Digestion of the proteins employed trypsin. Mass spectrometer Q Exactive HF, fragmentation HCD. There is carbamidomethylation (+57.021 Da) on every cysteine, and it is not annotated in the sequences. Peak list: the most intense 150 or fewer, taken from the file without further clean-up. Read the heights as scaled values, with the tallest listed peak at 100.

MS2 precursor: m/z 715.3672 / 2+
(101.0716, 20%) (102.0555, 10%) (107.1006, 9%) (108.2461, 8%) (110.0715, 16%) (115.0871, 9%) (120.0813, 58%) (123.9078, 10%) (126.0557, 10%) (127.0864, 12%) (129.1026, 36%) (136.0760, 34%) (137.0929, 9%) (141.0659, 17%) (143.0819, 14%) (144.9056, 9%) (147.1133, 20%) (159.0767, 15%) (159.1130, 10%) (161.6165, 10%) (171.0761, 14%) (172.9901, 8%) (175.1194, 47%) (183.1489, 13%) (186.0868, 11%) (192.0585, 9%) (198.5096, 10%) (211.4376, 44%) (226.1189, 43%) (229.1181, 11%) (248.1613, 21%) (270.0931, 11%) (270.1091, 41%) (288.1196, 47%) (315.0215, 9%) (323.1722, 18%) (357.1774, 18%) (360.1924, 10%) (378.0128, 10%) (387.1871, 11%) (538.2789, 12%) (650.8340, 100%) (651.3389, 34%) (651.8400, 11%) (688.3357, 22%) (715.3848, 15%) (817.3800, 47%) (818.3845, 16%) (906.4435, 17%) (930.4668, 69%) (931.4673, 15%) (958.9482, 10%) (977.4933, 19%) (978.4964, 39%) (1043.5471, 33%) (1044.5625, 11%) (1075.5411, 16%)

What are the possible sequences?
#1 GTEVLLENGDINR [almost certain, 99%]

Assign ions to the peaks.
102.0555: immonium E
141.0659: b2-18
159.0767: b2
175.1194: y1
270.1091: b3-18
288.1196: b3
357.1774: LEN internal
387.1871: b4
688.3357: y6
817.3800: y7
818.3845: y7 13C
930.4668: y8
931.4673: y8 13C
1043.5471: y9

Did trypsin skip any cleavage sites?
None were missed.

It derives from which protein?
Dephospho-CoA kinase domain-containing protein (DCAKD, Q8WVC6), residues 54 to 66.

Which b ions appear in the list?
b2, b3 and b4.

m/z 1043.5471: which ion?
The peak at m/z 1043.5471 is y9: the last 9 residues (LLENGDINR), charge 1+.